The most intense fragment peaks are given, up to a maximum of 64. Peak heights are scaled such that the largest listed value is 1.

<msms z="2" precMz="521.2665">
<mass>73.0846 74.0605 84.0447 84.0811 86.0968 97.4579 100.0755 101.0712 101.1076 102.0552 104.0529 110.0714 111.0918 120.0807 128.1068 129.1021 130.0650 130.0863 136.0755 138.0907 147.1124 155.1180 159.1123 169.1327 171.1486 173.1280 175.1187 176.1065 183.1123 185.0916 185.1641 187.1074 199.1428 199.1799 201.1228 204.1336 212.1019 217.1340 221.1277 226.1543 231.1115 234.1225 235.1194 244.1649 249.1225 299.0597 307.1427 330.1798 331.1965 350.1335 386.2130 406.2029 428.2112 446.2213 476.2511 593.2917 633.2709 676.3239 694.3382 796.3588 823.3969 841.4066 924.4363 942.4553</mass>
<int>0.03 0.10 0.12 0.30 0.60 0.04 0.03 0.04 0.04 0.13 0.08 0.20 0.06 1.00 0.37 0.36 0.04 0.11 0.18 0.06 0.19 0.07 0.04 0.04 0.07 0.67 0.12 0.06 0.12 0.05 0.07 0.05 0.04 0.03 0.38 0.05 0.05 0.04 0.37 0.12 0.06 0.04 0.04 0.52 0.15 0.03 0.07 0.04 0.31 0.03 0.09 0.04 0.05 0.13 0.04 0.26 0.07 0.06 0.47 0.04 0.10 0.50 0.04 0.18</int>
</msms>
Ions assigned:
147.1124 → y1
244.1649 → y2
331.1965 → y3
446.2213 → y4
593.2917 → y5
694.3382 → y6
841.4066 → y7
942.4553 → y8
201.1228 → b2
129.1021 → y1-H2O
130.0863 → y1-NH3
226.1543 → y2-H2O
428.2112 → y4-H2O
676.3239 → y6-H2O
823.3969 → y7-H2O
924.4363 → y8-H2O
183.1123 → b2-H2O
330.1798 → b3-H2O
173.1280 → a2
185.0916 → int. SP
221.1277 → int. TF-CO
231.1115 → int. TF-H2O
249.1225 → int. TF
350.1335 → int. FDS
74.0605 → imm. T
84.0811 → imm. K-NH3
101.1076 → imm. K
120.0807 → imm. F
Candidates:
1. VTFTFDSPK (confidence 0.99)
Mods: none
Molecular formula: C49H72N10O15
Theoretical neutral mass: 1040.5179 Da
Mass error: +0.6 ppm
Matched intensity: 68%
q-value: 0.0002
Protein's organism: Aedes aegypti
Precursor neutral mass: 1040.518 Da
Residues the ladder does not order: none

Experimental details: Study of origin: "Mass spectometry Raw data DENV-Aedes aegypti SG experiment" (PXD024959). Species in the dataset: Aedes aegypti and Dengue virus. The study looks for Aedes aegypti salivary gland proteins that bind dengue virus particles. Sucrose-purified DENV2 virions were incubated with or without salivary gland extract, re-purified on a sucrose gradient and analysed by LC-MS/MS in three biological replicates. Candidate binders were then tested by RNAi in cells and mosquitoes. The digestion used trypsin.